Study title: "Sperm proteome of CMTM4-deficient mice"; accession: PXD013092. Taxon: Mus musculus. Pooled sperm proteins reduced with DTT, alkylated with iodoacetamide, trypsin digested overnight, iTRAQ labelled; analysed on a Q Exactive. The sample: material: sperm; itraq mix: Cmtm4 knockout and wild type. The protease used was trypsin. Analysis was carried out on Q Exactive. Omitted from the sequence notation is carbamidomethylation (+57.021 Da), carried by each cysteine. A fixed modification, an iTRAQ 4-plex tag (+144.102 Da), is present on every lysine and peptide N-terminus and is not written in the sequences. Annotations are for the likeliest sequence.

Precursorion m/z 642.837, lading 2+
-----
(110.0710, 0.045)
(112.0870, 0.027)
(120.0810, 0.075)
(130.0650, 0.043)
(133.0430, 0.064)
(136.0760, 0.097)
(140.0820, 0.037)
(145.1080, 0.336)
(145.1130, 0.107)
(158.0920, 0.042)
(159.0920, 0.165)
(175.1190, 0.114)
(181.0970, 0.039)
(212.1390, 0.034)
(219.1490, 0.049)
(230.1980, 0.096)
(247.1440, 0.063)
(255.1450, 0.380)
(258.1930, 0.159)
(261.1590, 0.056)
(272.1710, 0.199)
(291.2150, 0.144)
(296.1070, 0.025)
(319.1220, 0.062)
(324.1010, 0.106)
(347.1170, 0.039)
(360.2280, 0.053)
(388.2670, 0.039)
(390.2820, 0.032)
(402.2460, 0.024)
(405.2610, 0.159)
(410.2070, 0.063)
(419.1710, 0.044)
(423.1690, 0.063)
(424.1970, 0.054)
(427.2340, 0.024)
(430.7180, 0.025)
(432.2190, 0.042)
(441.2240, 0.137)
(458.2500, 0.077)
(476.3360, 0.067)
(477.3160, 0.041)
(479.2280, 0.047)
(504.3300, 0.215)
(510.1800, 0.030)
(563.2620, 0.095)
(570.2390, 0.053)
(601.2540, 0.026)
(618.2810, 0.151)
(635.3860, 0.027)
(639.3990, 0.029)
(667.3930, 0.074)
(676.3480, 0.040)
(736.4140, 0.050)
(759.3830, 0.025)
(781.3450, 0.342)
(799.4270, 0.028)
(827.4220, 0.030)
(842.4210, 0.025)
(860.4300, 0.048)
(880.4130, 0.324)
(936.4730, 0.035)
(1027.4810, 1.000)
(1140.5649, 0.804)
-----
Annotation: y1 +R 175.12; y2 +P 272.17; y3 +W 458.25; y4 +C 618.28; y5 +Y 781.35; y6 +V 880.41; y7 +F 1027.48; b1 +I 258.19; b2 +F 405.26; b3 +V 504.33; b4 +Y 667.39; b5 +C 827.42; y1-NH3 158.09; y2-NH3 255.15; y3-NH3 441.22; y4-NH3 601.25; a1 230.20; a3 476.34; a4 639.40; a5 799.43; internal FV-CO 219.15; internal FV 247.14; internal YC-CO 296.11; internal CW-CO 319.12; internal YC 324.10; internal CW 347.12; internal FVY 410.21; internal VYC 423.17; internal YCW 510.18; internal FVYC 570.24; R-NH3 immonium 112.09; F immonium 120.08; C(cam) immonium 133.04; Y immonium 136.08; W immonium 159.09; tag ion 145.11
Best match: IFVYCWPR - almost certain
Mods: only the fixed ones | Matched intensity: 70% | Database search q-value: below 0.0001 | Observed mass: 1283.659 Da | Order not shown by the fragments: none